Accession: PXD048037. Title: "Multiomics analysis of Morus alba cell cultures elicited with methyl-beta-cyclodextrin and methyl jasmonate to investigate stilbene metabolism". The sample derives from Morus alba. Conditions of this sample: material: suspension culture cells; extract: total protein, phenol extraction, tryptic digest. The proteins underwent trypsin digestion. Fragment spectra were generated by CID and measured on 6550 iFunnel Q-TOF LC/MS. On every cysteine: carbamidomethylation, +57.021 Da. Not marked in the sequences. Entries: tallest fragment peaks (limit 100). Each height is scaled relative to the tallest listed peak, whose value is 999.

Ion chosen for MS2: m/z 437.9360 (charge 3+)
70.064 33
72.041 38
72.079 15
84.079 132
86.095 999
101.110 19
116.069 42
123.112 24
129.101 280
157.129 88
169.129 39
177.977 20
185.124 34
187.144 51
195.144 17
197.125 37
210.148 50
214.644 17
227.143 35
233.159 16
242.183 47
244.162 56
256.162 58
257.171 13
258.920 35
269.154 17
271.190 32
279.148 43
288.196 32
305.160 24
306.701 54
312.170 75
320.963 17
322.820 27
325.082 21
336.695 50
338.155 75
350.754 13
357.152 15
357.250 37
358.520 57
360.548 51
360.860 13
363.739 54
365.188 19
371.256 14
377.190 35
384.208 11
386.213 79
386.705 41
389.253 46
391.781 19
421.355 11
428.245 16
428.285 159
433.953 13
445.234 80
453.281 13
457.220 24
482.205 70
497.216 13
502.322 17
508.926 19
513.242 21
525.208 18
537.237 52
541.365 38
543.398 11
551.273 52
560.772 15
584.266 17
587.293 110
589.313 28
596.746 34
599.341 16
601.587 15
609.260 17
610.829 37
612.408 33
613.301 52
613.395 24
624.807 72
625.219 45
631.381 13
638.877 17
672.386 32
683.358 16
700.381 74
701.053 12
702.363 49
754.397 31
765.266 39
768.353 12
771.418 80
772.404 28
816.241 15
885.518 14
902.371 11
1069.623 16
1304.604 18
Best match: [Carbamyl]-NPKFGLAIALKP, 0.50; or NPK[Carbamyl]FGLAIALKP, 0.35; or another sequence or form, 0.15
Localization is not certain.
From protein: Mitochondrial outer membrane protein porin 2 (L484_009397, W9RIY9)
Residues: 265-276
Measured neutral mass: 1310.786 Da
Peak assignments (best match): y1 at 116.069 | y2 at 244.162 | y3 at 357.250 | y4 at 428.285 | y4++ at 214.644 | y5 at 541.365 | y5++ at 271.190 | y6 at 612.408 | b5 at 587.293 | b6 at 700.381 | b7 at 771.418 | b7++ at 386.213 | y2-NH3 at 227.143 | b3-H2O at 365.188 | b4-NH3 at 513.242 | b6-NH3 at 683.358 | b7-NH3 at 754.397 | a6 at 672.386 | imm P at 70.064 | imm L/I at 86.095